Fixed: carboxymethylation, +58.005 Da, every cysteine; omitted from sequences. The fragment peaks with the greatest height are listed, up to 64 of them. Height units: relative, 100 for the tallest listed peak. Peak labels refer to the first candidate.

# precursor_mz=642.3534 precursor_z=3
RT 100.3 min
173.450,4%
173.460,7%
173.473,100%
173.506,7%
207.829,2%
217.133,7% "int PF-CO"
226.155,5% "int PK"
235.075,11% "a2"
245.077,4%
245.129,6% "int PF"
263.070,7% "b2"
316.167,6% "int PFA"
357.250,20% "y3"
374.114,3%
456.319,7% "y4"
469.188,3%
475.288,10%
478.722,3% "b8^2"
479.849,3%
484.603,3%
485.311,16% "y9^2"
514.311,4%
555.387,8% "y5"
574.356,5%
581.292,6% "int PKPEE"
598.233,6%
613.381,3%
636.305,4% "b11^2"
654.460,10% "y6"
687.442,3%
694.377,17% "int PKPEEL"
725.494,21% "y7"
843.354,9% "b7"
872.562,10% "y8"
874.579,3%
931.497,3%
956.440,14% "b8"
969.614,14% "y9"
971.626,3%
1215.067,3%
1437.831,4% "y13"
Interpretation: TCPKPEELPFAVVVPLK
Assignment confidence: confident, 99%
Could also be: nothing close
PTMs: only the fixed ones
Elemental formula: C90H145N19O25S
Calculated mass: 1924.0380 Da
Stretches of unproven order: T1-C2, P3-K4, P5-E7, P15-K17

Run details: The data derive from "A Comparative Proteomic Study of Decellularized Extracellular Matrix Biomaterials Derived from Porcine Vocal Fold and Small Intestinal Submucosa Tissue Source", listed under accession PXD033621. Sample species: Sus scrofa. The sample: material: vocal fold; treatment: native (not decellularized). The proteins underwent trypsin digestion. The experiment used Orbitrap Fusion as its mass spectrometer.